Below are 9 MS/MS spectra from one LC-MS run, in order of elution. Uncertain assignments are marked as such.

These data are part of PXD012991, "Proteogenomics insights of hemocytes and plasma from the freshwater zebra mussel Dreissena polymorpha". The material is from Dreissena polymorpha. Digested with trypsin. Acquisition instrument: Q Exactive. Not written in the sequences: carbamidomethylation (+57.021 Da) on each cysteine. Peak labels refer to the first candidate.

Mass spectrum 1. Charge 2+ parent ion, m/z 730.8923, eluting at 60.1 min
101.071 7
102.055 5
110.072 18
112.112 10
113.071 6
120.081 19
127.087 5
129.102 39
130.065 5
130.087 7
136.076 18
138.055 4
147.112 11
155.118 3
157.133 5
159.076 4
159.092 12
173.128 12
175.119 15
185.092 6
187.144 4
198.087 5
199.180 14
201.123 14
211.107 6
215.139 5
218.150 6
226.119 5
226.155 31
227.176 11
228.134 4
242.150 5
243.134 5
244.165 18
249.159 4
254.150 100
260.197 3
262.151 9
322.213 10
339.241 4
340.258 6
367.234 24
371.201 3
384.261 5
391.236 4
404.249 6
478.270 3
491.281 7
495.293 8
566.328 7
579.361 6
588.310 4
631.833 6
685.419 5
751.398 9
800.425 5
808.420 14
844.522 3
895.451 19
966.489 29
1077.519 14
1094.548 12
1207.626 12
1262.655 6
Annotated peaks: 147.112 y1 +K, 218.150 y2 +A, 404.249 y4 +SV, 491.281 y5 +S, 751.398 y7 +PY, 808.420 y8 +G, 895.451 y9 +S, 966.489 y10 +A, 1094.548 y11 +Q, 1207.626 y12 +I, 254.150 b2 +(+26)-LN, 367.234 b3 +I, 495.293 b4 +Q, 566.328 b5 +A, 129.102 y1-H2O, 130.087 y1-NH3, 201.123 y2-NH3, 1077.519 y11-NH3, 478.270 b4-NH3, 112.112 a1, 226.155 a2, 339.241 a3, 159.076 AS internal, 228.134 NI internal, 242.150 IQ internal, 101.071 immonium Q, 136.076 immonium Y
Sequence: (+26)-LNIQASGPYSSVAK
How sure: 0.85
Alternatives: anything else (confidence 0.15)
Mods: an acetaldehyde adduct on the N-terminus; Share of listed intensity explained: 61%; Bonds covered: 10 of 13; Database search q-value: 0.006

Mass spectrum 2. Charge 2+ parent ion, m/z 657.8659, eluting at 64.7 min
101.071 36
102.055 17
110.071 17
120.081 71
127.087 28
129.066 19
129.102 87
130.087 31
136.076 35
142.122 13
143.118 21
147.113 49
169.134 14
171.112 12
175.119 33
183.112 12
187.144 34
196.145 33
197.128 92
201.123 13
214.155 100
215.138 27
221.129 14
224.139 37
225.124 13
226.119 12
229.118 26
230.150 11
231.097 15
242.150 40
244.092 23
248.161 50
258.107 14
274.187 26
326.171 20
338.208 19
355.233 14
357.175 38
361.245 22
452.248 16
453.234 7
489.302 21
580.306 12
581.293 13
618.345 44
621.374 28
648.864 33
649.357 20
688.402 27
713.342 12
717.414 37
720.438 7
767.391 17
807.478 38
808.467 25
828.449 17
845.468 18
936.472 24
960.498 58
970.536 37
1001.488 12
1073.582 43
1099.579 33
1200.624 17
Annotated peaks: 175.119 y1 +R, 274.187 y2 +V, 621.374 y5 +YLA, 720.438 y6 +V, 807.478 y7 +S, 970.536 y8 +Y, 1099.579 y9 +E, 1200.624 y10 +T, 215.138 b2 +IT, 197.128 b2-H2O, 326.171 b3-H2O, 187.144 a2, 102.055 immonium E, 136.076 immonium Y
Sequence: ITEYSVYLAVR picked at isotope +1
How sure: 0.90
Mods: none; Share of listed intensity explained: 25%; Bonds covered: 8 of 10; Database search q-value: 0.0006; From protein: Fibronectin type-III domain-containing protein (DPMN_005633, A0A9D4MSK6)

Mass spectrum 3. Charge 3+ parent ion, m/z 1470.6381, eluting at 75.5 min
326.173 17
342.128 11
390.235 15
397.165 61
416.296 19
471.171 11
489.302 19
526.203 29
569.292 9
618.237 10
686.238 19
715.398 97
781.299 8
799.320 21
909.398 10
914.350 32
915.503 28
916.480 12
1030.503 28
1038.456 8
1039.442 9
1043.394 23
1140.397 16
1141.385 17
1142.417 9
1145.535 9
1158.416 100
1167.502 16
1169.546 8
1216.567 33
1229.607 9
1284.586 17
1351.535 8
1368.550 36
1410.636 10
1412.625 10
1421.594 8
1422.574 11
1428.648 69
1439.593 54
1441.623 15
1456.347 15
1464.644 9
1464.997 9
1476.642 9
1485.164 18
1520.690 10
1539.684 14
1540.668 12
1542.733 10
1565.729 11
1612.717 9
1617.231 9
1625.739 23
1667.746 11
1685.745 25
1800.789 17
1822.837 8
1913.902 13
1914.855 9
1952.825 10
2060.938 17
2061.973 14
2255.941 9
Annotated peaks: 390.235 y3 +KDK, 489.302 y4 +V, 715.398 y6 +PE, 1030.503 y9 +DAE, 1145.535 y10 +D, 1216.567 y11 +A, 1428.648 y13 +PD, 1685.745 y15 +EQ, 1800.789 y16 +D, 2060.938 y18 +FL, 1485.164 y25++, 1520.690 y26++ +A, 1625.739 y28++ +PI, 397.165 b3 +CHV, 526.203 b4 +E, 686.238 b5 +C, 799.320 b6 +L, 914.350 b7 +D, 1043.394 b8 +E, 1158.416 b9 +D, 1368.550 b11 +PI, 1439.593 b12 +A, 1410.636 y13-H2O, 1539.684 y14-NH3, 1667.746 y15-H2O, 1476.642 y25-NH3++, 1617.231 y28-NH3++, 1140.397 b9-H2O, 1421.594 b12-H2O, 326.173 DPI internal, 342.128 EDP internal, 471.171 PEDE internal, 569.292 PEVKD internal, 618.237 PEDEF internal, 781.299 PEDEFY internal
Sequence: CHVECLDEDPIAPEDEFYKFLDEQPDADDAEPEVKDK picked at isotope +2
How sure: 0.99
Mods: only the fixed ones; Share of listed intensity explained: 72%; Bonds covered: 19 of 36; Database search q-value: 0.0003

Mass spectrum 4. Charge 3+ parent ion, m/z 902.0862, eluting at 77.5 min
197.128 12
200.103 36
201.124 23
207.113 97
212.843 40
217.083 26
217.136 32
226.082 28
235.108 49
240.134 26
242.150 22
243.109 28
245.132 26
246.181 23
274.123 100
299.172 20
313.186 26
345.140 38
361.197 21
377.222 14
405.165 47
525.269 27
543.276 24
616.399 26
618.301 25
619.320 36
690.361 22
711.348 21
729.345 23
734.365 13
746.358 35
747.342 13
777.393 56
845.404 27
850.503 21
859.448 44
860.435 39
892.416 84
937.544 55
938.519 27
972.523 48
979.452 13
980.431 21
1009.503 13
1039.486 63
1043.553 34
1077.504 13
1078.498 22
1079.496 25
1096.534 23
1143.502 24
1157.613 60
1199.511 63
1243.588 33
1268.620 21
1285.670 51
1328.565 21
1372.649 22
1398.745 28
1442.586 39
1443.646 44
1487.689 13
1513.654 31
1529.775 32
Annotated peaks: 246.181 y2 +VK, 377.222 y3 +M, 619.320 y5 +NQ, 690.361 y6 +A, 777.393 y7 +S, 892.416 y8 +D, 1039.486 y9 +F, 1199.511 y10 +C, 1328.565 y11 +E, 1442.586 y12 +N, 1513.654 y13 +A, 235.108 b2 +AY, 1077.504 b10, 1487.689 b14-NH3, 207.113 a2, 299.172 VAQ internal, 313.186 AQL internal, 345.140 SEQ internal
Sequence: AYSEQLSVAQLANECFDSANQMVK picked at isotope +1
How sure: 0.95
Mods: only the fixed ones; Share of listed intensity explained: 34%; Bonds covered: 13 of 23; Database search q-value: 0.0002; From protein: Tubulin alpha chain (DPMN_057971, A0A9D4HCW2)

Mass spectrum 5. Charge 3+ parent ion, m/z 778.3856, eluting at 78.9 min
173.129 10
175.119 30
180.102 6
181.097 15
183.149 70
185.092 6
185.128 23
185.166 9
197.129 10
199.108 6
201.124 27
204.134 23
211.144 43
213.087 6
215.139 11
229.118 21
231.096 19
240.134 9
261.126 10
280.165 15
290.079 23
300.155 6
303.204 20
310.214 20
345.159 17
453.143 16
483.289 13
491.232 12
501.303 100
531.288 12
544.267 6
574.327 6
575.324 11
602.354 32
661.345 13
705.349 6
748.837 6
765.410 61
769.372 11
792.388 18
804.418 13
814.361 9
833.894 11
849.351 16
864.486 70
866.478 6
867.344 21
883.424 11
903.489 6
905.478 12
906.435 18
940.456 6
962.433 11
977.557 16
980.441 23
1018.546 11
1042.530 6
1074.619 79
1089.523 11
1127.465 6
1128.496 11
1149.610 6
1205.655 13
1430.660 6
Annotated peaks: 204.134 y2 +GK, 303.204 y3 +V, 501.303 y5 +PT, 602.354 y6 +T, 765.410 y7 +Y, 864.486 y8 +V, 977.557 y9 +I, 1074.619 y10 +P, 1205.655 y11 +M, 185.128 b2 +AL, 345.159 b3 +C, 867.344 b7, 980.441 b8 +L, 1127.465 b9 +M(ox), 483.289 y5-H2O, 849.351 b7-H2O, 962.433 b8-H2O, 173.129 TV-CO internal, 181.097 TP-H2O internal, 183.149 PI-CO internal, 199.108 TP internal, 201.124 TV internal, 211.144 PI internal, 213.087 TE-H2O internal, 231.096 TE internal, 261.126 LM(ox) internal, 290.079 CE internal, 300.155 TPT internal, 310.214 PIV internal, 453.143 CEY internal, 574.327 PIVYT internal
Sequence: ALCEYTELM(ox)MPIVYTPTVGK picked at isotope +1
How sure: 0.95
Mods: oxidation on M9; Share of listed intensity explained: 70%; Bonds covered: 13 of 19; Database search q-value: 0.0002; From protein: Malic enzyme N-terminal domain-containing protein (DPMN_050876, A0A9D4CID9)

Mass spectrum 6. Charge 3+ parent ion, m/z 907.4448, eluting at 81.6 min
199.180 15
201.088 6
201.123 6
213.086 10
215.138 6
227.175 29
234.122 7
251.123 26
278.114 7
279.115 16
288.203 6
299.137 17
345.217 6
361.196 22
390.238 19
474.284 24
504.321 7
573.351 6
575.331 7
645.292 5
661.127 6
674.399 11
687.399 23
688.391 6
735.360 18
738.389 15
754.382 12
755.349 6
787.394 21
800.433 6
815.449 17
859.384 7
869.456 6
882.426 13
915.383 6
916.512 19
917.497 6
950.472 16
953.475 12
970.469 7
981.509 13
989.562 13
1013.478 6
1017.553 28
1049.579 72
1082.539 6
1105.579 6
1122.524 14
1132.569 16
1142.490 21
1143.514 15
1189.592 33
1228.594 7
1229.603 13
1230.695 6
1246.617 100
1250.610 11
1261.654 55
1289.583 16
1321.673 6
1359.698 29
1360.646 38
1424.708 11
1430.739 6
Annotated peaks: 361.196 y2 +WR, 474.284 y3 +L, 573.351 y4 +V, 687.399 y5 +N, 815.449 y6 +Q, 916.512 y7 +T, 1017.553 y8 +T, 1132.569 y9 +D, 1189.592 y10 +G, 1246.617 y11 +G, 1359.698 y12 +I, 1430.739 y13 +A, 279.115 b2 +MF, 755.349 b6, 915.383 b7 +C, 1142.490 b9 +LN, 1289.583 b10 +F, 645.292 b10++, 1228.594 y11-H2O, 1229.603 y11-NH3, 251.123 a2, 735.360 PLHCLN internal
Sequence: MFEPLHCLNFAIGGDTTQNVLWR picked at isotope +1
How sure: 0.99
Mods: only the fixed ones; Share of listed intensity explained: 45%; Bonds covered: 16 of 22; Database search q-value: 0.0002; From protein: SGNH hydrolase-type esterase domain-containing protein (DPMN_194335, A0A9D4BG94)

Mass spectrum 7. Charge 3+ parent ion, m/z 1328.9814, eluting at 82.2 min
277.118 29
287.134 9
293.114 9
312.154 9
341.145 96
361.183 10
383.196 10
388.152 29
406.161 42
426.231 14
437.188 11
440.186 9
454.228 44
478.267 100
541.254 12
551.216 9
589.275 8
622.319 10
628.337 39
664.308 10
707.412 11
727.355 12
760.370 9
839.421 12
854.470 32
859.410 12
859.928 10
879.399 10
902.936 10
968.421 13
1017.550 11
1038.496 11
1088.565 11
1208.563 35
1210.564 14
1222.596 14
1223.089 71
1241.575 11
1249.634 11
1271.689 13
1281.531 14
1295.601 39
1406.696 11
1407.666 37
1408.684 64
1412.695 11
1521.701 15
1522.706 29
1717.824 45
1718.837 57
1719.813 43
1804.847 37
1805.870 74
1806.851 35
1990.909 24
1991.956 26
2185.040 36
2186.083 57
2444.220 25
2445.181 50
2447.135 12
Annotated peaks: 478.267 y4, 707.412 y6 +TK, 854.470 y7 +F, 1017.550 y8 +Y, 1088.565 y9 +A, 1406.696 y12 +ASC, 1521.701 y13 +D, 1717.824 y15 +PV, 859.410 y15++, 1804.847 y16 +S, 902.936 y16++, 2444.220 y22, 1222.596 y22++, 277.118 b2 +EF, 406.161 b3 +E, 968.421 b8, 1991.956 b17, 388.152 b3-H2O, 551.216 b4-H2O, 664.308 b5-H2O, 879.399 b7-H2O, 1407.666 b12-H2O, 287.134 SQA internal, 312.154 PVD internal, 341.145 PQD internal, 454.228 IPQD internal, 1223.089 y22++ 13C, 1522.706 y13 13C, 1718.837 y15 13C
Sequence: EFEYLSQAQLDTIPQDISVSPVDASCAYFTKPFSK picked at isotope +3
How sure: 0.70
Alternatives: EFEYLSQAQLDTIPQ(deam)DISVSPVDASCAYFTKPFSK picked at isotope +2 (confidence 0.10); EFEYLSQAQ(deam)LDTIPQDISVSPVDASCAYFTKPFSK picked at isotope +2 (confidence 0.05)
The extra dalton could be deamidation or an isotope peak.

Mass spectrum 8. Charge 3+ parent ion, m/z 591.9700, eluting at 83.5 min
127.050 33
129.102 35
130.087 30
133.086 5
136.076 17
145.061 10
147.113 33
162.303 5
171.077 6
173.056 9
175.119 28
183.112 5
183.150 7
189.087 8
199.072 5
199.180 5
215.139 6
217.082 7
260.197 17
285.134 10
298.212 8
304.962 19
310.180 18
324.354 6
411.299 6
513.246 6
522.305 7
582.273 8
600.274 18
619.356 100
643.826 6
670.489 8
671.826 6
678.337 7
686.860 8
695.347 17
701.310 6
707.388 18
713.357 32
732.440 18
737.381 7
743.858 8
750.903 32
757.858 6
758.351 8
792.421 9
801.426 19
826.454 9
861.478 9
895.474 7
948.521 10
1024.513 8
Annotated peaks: 147.113 y1 +K, 260.197 y2 +I, 670.489 y6, 707.388 y12++, 750.903 y13++ +S, 801.426 y14++ +T, 173.056 b2 +GD, 701.310 b13++, 757.858 b14++ +L, 129.102 y1-H2O, 130.087 y1-NH3, 792.421 y14-H2O++, 145.061 a2, 298.212 LLA internal, 411.299 LLLA internal, 136.076 immonium Y
Sequence: GDTSGDYEKLLLALIK plus a calcium ion in place of two protons (+37.947 Da), site not determined
How sure: 0.40
Alternatives: anything else (confidence 0.60)

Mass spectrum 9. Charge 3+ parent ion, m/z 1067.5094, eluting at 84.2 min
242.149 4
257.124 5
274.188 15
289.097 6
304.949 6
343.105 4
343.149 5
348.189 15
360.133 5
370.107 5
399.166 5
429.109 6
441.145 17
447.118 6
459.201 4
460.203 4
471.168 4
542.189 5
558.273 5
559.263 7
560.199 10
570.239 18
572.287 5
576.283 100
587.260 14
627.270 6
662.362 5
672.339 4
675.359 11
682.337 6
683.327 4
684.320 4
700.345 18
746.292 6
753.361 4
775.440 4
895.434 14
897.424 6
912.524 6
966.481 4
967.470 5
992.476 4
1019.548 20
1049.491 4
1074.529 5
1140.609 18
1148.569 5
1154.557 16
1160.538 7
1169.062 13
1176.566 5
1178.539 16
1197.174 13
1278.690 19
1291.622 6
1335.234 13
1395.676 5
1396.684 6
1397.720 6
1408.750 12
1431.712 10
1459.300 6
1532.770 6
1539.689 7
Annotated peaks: 348.189 y3 +NSK, 576.283 y5 +PM, 675.359 y6 +V, 895.434 y8 +GY, 966.481 y9 +A, 1154.557 y11 +ST, 1395.676 y14 +GAI, 360.133 b3 +QAC, 587.260 b5 +QV, 700.345 b6 +I, 558.273 y5-H2O, 559.263 y5-NH3, 1049.491 y10-H2O, 753.361 y15-H2O++, 343.105 b3-NH3, 471.168 b4-NH3, 570.239 b5-NH3, 682.337 b6-H2O, 683.327 b6-NH3, 242.149 GAI internal, 257.124 AQG internal, 289.097 CQ internal, 399.166 PDW internal, 459.201 ACQV internal, 1396.684 y14 13C
Sequence: QACQVIPDWLDNYAQGAISTAGYVPMNSK picked at isotope +3
How sure: 0.85
Alternatives: anything else (confidence 0.15)
Mods: only the fixed ones; Share of listed intensity explained: 48%; Bonds covered: 10 of 28; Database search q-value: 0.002; From protein: RNA helicase (DPMN_105108, A0A9D4HE82)